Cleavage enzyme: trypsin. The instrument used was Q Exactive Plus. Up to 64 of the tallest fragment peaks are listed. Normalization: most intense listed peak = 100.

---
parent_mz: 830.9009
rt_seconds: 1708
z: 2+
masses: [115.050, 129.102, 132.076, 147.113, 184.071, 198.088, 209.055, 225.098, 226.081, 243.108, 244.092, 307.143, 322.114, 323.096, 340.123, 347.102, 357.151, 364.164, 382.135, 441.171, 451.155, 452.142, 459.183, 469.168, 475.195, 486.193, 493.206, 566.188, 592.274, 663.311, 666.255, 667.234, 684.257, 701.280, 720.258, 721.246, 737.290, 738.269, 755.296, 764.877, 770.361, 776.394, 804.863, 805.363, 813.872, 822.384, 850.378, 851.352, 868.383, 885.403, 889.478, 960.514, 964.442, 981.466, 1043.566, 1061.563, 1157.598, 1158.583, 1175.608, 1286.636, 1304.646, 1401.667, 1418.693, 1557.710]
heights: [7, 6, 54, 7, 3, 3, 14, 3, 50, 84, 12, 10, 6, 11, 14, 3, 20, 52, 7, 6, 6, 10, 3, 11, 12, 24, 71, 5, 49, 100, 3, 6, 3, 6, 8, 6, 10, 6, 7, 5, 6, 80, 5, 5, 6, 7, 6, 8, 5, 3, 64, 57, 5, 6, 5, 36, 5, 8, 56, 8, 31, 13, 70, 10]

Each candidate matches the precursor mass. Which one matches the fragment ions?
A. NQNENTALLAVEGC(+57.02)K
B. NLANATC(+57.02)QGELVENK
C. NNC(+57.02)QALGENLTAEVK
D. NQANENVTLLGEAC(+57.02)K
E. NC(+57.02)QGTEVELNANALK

A
Matched b and y fragment ions: 18 for A, 1 for B, 2 for C, 4 for D and 1 for E.

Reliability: 0.99
Annotation: 663.311: y6 | 243.108: b2 | 776.394: y7 | 493.206: y4 | 1418.693: y13 | 889.478: y8 | 960.514: y9 | 1175.608: y11 | 364.164: y3 | 226.081: b2-17 | 592.274: y5 | 1061.563: y10 | 1304.646: y12 | 486.193: b4 | 357.151: b3 | 340.123: b3-17 | 1401.667: y13-17 | 244.092: internal-NE | 475.195: y4-18 | 469.168: b4-17 | 307.143: y2 | 1158.583: y11-17 | 1286.636: y12-18 | 147.113: y1 | 822.384: p-17^2 | 755.296: b7-17 | 129.102: y1-18 | 701.280: b6 | 981.466: b9-17 | 1157.598: y11-18 | 868.383: b8-17 | 764.877: y14-18^2 | 684.257: b6-17 | 459.183: internal-NENT | 885.403: b8 | 225.098: b2-18 | 347.102: internal-EGC(+57.02)